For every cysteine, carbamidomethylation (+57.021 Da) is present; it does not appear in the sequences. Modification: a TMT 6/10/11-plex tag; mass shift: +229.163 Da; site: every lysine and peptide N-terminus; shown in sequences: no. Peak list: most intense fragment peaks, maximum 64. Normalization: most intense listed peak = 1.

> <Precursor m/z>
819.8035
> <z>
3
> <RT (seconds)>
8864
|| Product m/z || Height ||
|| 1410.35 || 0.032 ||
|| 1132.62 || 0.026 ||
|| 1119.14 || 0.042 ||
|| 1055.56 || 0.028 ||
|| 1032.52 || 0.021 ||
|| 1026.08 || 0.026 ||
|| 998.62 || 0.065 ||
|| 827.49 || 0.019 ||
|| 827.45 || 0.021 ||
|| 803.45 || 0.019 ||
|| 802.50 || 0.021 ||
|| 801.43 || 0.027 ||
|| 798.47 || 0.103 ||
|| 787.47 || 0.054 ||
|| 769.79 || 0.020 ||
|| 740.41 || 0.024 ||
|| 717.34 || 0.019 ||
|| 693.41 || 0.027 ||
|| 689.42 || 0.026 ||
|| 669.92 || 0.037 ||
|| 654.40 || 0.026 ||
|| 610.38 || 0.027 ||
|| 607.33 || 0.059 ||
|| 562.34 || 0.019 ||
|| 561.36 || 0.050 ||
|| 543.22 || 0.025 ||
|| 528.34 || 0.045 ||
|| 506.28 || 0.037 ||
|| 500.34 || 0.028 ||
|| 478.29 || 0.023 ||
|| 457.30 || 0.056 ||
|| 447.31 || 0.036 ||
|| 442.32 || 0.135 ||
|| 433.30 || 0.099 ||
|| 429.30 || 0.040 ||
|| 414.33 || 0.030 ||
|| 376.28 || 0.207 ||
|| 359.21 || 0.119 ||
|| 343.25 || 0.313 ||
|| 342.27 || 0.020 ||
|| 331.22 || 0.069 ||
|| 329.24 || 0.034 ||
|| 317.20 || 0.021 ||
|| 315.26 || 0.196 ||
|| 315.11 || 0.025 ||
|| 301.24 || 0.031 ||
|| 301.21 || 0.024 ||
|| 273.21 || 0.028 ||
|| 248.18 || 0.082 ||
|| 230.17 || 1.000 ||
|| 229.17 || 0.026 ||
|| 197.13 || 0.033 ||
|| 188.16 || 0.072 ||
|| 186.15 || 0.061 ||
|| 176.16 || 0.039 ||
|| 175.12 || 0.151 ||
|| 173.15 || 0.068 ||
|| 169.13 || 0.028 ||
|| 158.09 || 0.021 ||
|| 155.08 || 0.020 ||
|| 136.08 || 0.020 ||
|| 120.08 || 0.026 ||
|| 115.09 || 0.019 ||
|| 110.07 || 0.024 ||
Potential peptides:
#1 LNAM[+15.9949]ESVELARPVIQQGK, confident
Modified residues: oxidation on M4
Elemental formula: C101[13C]8H187N27[15N]2O32S
Mass error: +2.4 ppm
Intensity explained: 57%
Bond coverage: 11 of 17
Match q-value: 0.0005
Precursor neutral mass: 2456.389 Da
Peak identities: 230.17 (cleaved tag); 315.26 (a1); 343.25 (b1); 376.28 (y1); 429.30 (a2); 433.30 (y2); 457.30 (b2); 500.34 (a3); 528.34 (b3); 561.36 (y3); 669.92 (y10++); 689.42 (y4); 740.41 (b5-CH4SO); 798.47 (parent-CH4SO+++); 802.50 (y5); 827.45 (b6-CH4SO); 827.49 (y13++); 998.62 (y7); 1055.56 (b8-CH4SO)

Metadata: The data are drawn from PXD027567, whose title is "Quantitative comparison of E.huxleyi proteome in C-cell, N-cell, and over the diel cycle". The sample was taken from Emiliania huxleyi. Cleaved with trypsin. Precursors were fragmented using HCD; instrument: Q Exactive HF.